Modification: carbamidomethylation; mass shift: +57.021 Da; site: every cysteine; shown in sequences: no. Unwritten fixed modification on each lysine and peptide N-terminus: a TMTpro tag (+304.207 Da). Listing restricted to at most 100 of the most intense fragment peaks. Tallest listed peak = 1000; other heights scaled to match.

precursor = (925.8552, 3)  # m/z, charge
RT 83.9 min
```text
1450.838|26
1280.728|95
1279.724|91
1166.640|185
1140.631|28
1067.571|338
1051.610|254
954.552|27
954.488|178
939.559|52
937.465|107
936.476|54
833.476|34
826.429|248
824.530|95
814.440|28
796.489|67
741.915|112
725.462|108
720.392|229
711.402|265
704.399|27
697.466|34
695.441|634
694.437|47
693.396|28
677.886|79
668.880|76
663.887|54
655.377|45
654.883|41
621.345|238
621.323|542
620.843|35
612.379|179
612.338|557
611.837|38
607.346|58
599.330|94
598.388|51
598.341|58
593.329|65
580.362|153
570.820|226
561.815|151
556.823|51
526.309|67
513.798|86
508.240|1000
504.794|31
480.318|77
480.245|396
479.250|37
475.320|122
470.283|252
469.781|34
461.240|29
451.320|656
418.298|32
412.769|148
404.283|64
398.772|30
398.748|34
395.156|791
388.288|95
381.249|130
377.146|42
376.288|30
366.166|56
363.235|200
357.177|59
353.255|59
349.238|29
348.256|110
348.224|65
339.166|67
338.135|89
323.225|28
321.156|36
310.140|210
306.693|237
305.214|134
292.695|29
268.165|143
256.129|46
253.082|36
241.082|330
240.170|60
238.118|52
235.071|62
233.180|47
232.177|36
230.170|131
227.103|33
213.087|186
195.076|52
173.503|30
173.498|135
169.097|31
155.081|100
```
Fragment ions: y1 +K 451.320, y2 +F 598.388, y3 +P 695.441, y3++ 348.224, y4 +T 796.489, y4++ 398.748, y6 +GT 954.552, y7 +P 1051.610, y7++ 526.309, y11++ 711.402, b1 +V 404.283, b2 +A 475.320, b3 +H 612.379, b3++ 306.693, b4 +L 725.462, b4++ 363.235, b5 +V 824.530, b5++ 412.769, b6 +D 939.559, b6++ 470.283, b7++ +S 513.798, b8 +N 1140.631, b8++ 570.820, b9++ +T 621.345, b10++ +L 677.886, b12++ +AG 741.915, b7-H2O++ 504.794, b8-H2O++ 561.815, b9-H2O++ 612.338, b10-H2O++ 668.880, b11-H2O++ 704.399, a1 376.288, a4 697.466, internal PGT-H2O 238.118, internal PGT 256.129, internal PGTT 357.177, cleaved tag 305.214
Proposed peptides:
1. VAHLVDSNTLAGLEPGTTPFK (prob. 99%)
Elemental formula: C113[13C]14H205N27[15N]4O37 | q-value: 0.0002 | Protein: Transmembrane protein 132E (Tmem132e, A0A096MJF9) | Neutral mass: 2774.544 Da | Order not fixed by the main ion series: A11-G12, L13-E14, G16-T17

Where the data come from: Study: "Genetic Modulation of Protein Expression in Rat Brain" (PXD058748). The sample was obtained from Rattus norvegicus. Sample conditions: material: whole brain. The enzyme used for digestion was trypsin. Mass spectrometer: Orbitrap Fusion. Fragmentation method: HCD.